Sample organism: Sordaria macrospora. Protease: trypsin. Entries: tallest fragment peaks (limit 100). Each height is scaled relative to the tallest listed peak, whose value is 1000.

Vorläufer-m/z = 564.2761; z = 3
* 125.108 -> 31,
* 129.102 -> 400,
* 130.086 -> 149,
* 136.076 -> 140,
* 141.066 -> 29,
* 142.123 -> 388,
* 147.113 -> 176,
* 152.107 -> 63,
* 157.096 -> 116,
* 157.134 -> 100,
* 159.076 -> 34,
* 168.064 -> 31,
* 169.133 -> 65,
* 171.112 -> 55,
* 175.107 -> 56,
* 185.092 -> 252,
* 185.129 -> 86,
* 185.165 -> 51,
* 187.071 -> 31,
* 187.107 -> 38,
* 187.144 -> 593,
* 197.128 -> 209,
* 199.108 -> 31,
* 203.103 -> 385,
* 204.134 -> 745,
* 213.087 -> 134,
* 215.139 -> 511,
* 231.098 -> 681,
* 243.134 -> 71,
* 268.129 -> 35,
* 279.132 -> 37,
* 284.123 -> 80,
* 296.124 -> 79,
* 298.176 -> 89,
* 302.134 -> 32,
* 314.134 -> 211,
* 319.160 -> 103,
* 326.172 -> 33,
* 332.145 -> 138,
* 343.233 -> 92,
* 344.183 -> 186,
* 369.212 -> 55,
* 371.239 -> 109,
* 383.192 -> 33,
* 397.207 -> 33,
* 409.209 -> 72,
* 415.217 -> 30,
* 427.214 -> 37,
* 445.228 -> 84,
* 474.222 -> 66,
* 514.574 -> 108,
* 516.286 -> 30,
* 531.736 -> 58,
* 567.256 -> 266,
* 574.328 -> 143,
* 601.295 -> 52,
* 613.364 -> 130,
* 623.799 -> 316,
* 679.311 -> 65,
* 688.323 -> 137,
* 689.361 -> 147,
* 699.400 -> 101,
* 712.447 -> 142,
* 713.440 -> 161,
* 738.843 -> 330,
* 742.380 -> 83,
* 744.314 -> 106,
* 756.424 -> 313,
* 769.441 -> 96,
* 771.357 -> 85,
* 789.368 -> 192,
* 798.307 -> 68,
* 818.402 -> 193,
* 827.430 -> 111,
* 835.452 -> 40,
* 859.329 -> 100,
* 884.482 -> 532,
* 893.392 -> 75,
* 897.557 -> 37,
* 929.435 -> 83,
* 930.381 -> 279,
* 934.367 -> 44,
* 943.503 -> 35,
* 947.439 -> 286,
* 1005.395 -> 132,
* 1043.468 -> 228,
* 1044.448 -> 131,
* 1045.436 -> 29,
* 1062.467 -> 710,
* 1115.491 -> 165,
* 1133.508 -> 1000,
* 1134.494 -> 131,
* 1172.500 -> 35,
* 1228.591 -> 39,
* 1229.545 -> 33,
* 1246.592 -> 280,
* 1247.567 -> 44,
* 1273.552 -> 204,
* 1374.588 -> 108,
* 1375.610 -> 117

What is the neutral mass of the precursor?
With 1.00728 as the proton mass, (m/z − 1.00728) × 3 = 1689.806 Da.

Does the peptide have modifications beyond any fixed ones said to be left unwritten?
Negative.

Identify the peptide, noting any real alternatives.
#1 ITTEIADEEDRVDGK [very high]

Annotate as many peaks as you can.
  147.113 y1
  204.134 y2
  319.160 y3
  574.328 y5
  689.361 y6
  818.402 y7
  947.439 y8
  474.222 y8++
  1062.467 y9
  531.736 y9++
  1133.508 y10
  567.256 y10++
  1246.592 y11
  623.799 y11++
  688.323 y12++
  738.843 y13++
  789.368 y14++
  215.139 b2
  445.228 b4
  129.102 y1-H2O
  130.086 y1-NH3
  187.107 y2-NH3
  302.134 y3-NH3
  929.435 y8-H2O
  1044.448 y9-H2O
  1045.436 y9-NH3
  1115.491 y10-H2O
  1228.591 y11-H2O
  679.311 y12-H2O++
  197.128 b2-H2O
  298.176 b3-H2O
  427.214 b4-H2O
  187.144 a2
  157.134 internal IA-CO
  159.076 internal AD-CO
  175.107 internal TT-CO
  185.092 internal TT-H2O
  185.129 internal IA
  187.071 internal AD
  203.103 internal TT
  213.087 internal TE-H2O
  231.098 internal TE
  243.134 internal EI
  314.134 internal TTE-H2O
  326.172 internal TEI-H2O
  332.145 internal TTE
  344.183 internal TEI
  415.217 internal TEIA

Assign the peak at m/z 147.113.
m/z 147.113 represents y1, namely the last residue (K), charge 1+.